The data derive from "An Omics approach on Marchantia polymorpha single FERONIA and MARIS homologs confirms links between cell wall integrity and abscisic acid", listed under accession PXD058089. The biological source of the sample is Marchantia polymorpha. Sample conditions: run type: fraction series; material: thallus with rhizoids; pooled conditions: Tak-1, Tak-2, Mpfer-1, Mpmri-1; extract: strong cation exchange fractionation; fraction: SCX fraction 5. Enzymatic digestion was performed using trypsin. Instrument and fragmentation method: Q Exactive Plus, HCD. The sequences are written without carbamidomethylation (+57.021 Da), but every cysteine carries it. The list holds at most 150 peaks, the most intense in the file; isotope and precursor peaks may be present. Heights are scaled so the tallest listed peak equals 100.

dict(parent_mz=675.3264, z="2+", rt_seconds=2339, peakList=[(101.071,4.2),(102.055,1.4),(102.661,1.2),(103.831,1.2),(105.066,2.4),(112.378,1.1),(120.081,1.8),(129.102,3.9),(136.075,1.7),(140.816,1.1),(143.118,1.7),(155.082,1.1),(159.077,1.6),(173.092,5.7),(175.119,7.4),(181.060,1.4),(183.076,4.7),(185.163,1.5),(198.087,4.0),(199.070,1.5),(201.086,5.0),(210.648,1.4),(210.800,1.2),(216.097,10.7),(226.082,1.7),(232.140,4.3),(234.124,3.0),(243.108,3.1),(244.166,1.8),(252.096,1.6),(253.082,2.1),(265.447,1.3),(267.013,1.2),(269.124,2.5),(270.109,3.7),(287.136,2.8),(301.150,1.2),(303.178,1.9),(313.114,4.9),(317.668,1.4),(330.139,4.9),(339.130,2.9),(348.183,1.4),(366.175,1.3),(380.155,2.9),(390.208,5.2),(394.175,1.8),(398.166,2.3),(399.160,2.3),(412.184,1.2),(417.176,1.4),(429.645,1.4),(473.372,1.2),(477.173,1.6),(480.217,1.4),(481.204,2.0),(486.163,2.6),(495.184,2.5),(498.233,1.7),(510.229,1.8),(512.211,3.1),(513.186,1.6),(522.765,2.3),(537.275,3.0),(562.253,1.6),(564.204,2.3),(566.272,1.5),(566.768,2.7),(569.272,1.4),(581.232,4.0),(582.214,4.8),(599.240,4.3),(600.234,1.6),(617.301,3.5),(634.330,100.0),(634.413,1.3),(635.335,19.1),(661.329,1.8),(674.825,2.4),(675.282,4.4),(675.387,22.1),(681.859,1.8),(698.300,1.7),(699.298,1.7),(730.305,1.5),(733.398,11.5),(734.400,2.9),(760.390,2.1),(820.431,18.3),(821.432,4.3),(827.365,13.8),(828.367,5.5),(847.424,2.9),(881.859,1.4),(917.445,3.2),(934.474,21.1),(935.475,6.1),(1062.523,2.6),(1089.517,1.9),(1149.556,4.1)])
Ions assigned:
y1 +R 175.119
y2 +Q 303.178
y3 +S 390.208
y4 +F 537.275
y5 +P 634.330
y6 +V 733.398
y7 +S 820.431
y8 +N 934.474
y9 +Q 1062.523
y10 +S 1149.556
b2 +EA 201.086
y5-NH3 617.301
y8-NH3 917.445
y9-H2O 2+ 522.765
y10-NH3 2+ 566.768
b2-H2O 183.076
b3-H2O 270.109
b4-H2O 398.166
b5-H2O 512.211
b6-H2O 599.240
b7-NH3 699.298
a1 102.055
a2 173.092
internal AS 159.077
internal SQ-H2O 198.087
internal SQ 216.097
internal QN 243.108
internal ASQ-H2O 269.124
internal ASQ 287.136
internal NSV 301.150
internal SQN 330.139
immonium Q 101.071
immonium F 120.081
y5 isotope 635.335
y6 isotope 734.400
y7 isotope 821.432
y8 isotope 935.475
Peptide candidates:
* EASQNSVPFSQR [very strong]
Elemental formula: C56H88N18O21
Mass error: +0.8 ppm
Matched intensity: 64%
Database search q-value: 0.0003
From protein: Transcription initiation factor IIE subunit beta (AXG93_4368s1590, A0A176VY11)
Protein positions: 47-58
Measured neutral mass: 1348.638 Da